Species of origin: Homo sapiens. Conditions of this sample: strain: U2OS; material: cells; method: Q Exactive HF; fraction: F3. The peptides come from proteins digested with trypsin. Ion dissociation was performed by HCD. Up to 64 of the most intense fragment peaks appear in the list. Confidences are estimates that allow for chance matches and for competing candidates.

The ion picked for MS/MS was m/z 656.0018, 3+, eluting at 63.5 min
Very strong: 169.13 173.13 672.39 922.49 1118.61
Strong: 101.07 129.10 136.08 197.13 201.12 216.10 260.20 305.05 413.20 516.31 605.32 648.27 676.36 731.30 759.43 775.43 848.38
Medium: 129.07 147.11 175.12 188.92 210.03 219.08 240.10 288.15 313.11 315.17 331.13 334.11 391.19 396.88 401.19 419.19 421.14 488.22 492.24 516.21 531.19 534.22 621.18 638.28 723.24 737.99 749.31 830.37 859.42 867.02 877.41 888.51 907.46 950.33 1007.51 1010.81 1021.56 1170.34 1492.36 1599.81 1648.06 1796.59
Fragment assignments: imm(Q) (101.07) | y1-H2O (129.10) | imm(Y) (136.08) | y1 (147.11) | int VP-CO (169.13) | a2 (173.13) | int VP (197.13) | b2 (201.12) | int SQ (216.10) | int SM (219.08) | y2 (260.20) | b3 (288.15) | int DSQ-H2O (313.11) | int SQV (315.17) | int DSQ (331.13) | int SMD (334.11) | b4-H2O (401.19) | int PSID (413.20) | b4 (419.19) | int SMDS (421.14) | b5-H2O (516.21) | b5 (534.22) | y6 (672.39) | b7-H2O (731.30) | b7 (749.31) | y7 (759.43) | b8-H2O (830.37) | b8 (848.38) | y8 (922.49) | y9 (1021.56) | y10 (1118.61)
First choice: SLSMDSQVPVYSPSIDLK
ID confidence: 0.99
PTMs: none; Elemental formula: C86H140N20O30S; Protein's organism: Homo sapiens